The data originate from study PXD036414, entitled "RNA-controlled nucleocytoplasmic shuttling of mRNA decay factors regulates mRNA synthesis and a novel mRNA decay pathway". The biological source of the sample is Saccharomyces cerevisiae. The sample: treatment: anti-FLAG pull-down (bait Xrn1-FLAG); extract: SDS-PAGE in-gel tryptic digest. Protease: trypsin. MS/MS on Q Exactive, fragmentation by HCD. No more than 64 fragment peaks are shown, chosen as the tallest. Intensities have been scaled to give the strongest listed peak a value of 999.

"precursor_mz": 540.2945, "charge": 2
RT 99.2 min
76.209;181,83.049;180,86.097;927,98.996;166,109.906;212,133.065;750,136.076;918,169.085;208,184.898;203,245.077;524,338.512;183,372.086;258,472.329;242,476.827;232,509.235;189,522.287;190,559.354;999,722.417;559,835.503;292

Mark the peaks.
y4 472.329 | y5 559.354 | y6 722.417 | y7 835.503 | b2 245.077 | immonium L/I 86.097 | immonium Y 136.076

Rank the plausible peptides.
1. EDLYSLLAR - 99%